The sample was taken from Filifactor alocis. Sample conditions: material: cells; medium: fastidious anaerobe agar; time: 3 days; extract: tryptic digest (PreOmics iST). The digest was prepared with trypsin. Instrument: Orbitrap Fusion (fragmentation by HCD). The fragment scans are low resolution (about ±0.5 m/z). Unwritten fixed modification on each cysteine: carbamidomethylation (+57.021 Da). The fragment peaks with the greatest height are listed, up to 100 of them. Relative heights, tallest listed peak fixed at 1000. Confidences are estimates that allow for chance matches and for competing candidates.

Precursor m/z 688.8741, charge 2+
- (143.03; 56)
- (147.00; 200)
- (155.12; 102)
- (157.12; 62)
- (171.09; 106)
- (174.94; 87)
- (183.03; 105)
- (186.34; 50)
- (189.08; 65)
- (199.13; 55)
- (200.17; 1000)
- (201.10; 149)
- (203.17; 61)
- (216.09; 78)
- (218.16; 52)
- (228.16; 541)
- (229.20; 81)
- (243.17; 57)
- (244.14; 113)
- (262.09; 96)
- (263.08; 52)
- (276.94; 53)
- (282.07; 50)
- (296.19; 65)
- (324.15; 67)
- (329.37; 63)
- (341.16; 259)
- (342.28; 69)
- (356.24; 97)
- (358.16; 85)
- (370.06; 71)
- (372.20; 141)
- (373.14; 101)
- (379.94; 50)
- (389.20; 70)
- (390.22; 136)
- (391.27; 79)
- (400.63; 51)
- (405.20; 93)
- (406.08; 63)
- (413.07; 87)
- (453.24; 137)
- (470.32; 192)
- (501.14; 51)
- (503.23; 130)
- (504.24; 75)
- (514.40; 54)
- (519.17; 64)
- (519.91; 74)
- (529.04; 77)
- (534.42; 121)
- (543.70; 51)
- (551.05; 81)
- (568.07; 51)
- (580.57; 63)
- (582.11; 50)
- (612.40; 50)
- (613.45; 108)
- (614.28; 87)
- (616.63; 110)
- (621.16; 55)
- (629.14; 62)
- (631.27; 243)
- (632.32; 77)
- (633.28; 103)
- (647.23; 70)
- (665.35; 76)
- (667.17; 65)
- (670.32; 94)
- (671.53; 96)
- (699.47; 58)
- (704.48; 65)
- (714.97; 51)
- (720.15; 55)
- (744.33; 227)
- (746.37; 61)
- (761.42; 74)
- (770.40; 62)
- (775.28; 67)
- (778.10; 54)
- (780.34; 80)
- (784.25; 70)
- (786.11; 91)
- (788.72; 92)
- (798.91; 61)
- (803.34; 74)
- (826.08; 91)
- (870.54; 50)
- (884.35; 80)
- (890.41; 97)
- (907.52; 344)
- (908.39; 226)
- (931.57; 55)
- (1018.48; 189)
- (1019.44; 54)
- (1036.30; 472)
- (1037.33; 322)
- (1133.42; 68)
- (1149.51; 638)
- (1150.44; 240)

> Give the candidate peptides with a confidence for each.
NLLEYLQIQDK, almost certain

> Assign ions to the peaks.
147.00 y1, 262.09 y2, 390.22 y3, 503.23 y4, 631.27 y5, 744.33 y6, 907.52 y7, 1036.30 y8, 1149.51 y9, 228.16 b2, 341.16 b3, 470.32 b4, 633.28 b5, 746.37 b6, 244.14 y2-H2O, 372.20 y3-H2O, 890.41 y7-NH3, 1018.48 y8-H2O, 324.15 b3-NH3, 453.24 b4-NH3, 200.17 a2, 632.32 y5 isotope, 908.39 y7 isotope, 1037.33 y8 isotope, 1150.44 y9 isotope

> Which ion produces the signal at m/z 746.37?
Ion b6 is the peak at m/z 746.37: the first 6 residues (NLLEYL), charge 1+.

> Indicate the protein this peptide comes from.
CRISPR-associated endonuclease Cas9 (cas9, D6GRK4), residues 590 to 600.